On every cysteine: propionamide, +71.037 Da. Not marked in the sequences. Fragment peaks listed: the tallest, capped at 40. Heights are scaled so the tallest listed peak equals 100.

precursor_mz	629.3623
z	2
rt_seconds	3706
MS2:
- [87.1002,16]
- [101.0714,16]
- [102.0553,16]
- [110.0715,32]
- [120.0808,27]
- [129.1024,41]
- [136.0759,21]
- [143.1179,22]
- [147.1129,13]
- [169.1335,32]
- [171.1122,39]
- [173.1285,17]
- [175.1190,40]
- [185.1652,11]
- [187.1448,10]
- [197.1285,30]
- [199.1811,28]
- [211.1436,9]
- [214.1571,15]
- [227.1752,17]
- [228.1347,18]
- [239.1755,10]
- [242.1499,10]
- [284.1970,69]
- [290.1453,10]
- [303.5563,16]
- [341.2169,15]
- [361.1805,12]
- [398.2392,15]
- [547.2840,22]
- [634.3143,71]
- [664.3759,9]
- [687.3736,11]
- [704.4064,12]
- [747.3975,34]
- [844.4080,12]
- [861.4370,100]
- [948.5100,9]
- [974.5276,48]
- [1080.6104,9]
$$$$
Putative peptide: GIIINISSVADR - confident
PTMs: none; Formula: C54H96N16O18; Intensity explained: 58%; Cleavages seen: 9 of 11; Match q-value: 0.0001; Stretches of unproven order: G1-I2, S8-V9
Matched peaks:
ion	m/z
y1	175.1190
y2	290.1453
y3	361.1805
y5	547.2840
y6	634.3143
y7	747.3975
y8	861.4370
y9	974.5276
b2	171.1122
b3	284.1970
y8-NH3	844.4080
a2	143.1179
internal II-CO	199.1811
internal II	227.1752
internal IN	228.1347
internal IIN	341.2169

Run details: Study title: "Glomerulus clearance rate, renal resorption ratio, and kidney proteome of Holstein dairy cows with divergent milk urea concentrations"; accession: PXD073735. The sample was obtained from Bos taurus. Recorded for this sample: strain: German Holstein; material: kidney cortex and medulla; medium: total mixed ration, 15% crude protein. Digest: trypsin. Acquisition was done on Q Exactive HF.